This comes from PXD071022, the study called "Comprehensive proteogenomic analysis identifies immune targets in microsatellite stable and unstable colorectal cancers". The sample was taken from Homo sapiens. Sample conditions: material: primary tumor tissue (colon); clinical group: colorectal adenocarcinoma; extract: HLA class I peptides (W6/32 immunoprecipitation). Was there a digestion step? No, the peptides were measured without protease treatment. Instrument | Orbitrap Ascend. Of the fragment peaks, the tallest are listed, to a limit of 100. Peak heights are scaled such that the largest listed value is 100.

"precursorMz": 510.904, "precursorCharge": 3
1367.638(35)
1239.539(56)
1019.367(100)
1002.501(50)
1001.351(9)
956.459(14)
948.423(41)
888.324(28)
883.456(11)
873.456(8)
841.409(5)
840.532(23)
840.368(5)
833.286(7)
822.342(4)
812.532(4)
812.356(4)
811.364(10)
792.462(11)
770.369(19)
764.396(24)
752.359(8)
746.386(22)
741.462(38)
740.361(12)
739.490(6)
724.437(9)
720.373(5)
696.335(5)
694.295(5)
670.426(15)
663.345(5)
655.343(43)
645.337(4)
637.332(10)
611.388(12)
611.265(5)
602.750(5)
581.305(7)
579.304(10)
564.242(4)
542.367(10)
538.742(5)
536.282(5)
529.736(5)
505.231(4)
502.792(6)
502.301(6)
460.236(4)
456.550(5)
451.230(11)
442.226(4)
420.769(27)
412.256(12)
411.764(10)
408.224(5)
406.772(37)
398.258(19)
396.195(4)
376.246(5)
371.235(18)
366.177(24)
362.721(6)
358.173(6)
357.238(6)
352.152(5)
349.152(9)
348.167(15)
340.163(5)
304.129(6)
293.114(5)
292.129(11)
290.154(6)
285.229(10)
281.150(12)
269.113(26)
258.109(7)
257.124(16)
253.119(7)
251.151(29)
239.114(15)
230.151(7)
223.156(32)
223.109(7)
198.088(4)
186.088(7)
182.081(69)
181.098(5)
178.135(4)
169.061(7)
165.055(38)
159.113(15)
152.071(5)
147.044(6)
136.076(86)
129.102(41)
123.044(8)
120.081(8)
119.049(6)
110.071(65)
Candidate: YKYQHDDGRVSY (99%)
Matched intensity: 27% | Backbone bonds with an ion: 9 of 11 | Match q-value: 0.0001 | Protein match: Glia maturation factor beta (GMFB, P60983) | Residues: 73-84 | Organism: Homo sapiens | Order not fixed by the main ion series: G8-V10
Assignments: {"immonium Y": 136.076, "y1": 182.081, "immonium H": 110.071, "y10": 1239.539, "y8": 948.423, "y11": 1367.638, "y2": 269.113, "y7": 811.364, "y5": 581.305, "y9-H2O 2+": 529.736, "y11 3+": 456.550, "y9 2+": 538.742, "y6": 696.335, "y10-H2O 2+": 611.265, "precursor-NH3 3+": 505.231}
Looks chimeric with: HLDPSLTHT (2+, m/z 510.76): b2 251.151, y2 257.124, y3 358.173, b3 366.177, y6 655.343, b6 663.345, b7 764.396, y7 770.369, y8 883.456